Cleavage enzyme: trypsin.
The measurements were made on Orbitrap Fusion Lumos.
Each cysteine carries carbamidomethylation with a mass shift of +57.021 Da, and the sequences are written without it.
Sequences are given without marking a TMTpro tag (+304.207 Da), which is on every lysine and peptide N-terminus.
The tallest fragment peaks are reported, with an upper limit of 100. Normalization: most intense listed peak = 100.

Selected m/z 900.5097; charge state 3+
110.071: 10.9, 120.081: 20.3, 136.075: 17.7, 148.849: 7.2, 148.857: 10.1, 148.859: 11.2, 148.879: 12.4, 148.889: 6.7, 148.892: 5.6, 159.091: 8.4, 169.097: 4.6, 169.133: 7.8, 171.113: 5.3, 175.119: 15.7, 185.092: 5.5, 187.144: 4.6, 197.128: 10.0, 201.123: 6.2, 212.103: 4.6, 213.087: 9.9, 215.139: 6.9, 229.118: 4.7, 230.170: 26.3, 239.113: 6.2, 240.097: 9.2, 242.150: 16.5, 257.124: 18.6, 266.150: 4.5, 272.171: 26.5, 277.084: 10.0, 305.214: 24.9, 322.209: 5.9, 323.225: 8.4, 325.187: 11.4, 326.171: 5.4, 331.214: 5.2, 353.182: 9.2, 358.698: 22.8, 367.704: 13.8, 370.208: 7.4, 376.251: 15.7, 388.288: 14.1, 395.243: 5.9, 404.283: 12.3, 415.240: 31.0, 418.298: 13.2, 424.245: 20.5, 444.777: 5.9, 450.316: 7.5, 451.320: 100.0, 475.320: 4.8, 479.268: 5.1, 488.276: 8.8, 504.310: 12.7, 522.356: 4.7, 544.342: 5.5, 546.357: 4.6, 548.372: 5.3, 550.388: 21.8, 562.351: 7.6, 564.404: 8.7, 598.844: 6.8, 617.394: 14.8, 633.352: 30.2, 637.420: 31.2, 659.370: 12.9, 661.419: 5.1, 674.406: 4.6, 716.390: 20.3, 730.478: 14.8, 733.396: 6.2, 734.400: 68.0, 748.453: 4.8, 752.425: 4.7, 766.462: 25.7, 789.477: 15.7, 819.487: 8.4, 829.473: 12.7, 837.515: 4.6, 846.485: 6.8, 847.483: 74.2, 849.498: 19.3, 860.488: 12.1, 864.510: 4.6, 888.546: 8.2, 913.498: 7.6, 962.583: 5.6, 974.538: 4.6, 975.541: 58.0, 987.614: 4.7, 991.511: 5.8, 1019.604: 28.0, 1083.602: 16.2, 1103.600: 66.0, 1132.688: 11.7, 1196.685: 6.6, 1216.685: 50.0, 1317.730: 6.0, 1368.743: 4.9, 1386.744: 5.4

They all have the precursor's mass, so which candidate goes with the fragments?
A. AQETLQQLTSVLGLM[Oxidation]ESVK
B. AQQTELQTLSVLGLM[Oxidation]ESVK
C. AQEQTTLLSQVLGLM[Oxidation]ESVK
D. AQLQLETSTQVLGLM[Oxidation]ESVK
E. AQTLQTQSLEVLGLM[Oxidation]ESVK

AQETLQQLTSVLGLM[Oxidation]ESVK, choice A. Count of matched b and y ions: 17 for A, 14 for B, 11 for C, 11 for D and 11 for E.

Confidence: 99%
Fragment assignments: internal LG = 171.113; internal TL-CO = 187.144; internal TL-H2O = 197.128; internal TL = 215.139; internal LQ = 242.150; internal QQ = 257.124; internal M[Oxidation]E = 277.084; cleaved tag = 305.214; internal LQQ = 370.208; b1+ = 376.251; y1+ = 451.320; b2+ = 504.310; y2+ = 550.388; y8++ = 598.844; b3+ = 633.352; y3+ = 637.420; b4-H2O+ = 716.390; b4+ = 734.400; y4-H2O+ = 748.453; y4+ = 766.462; a5+ = 819.487; b5-H2O+ = 829.473; b5+ = 847.483; y5-CH4SO+ = 849.498; y5+ = 913.498; y6-CH4SO+ = 962.583; b6+ = 975.541; y7-CH4SO+ = 1019.604; y7+ = 1083.602; b7+ = 1103.600; y8-CH4SO+ = 1132.688; y8+ = 1196.685; b8+ = 1216.685; b9+ = 1317.730; b10-H2O+ = 1386.744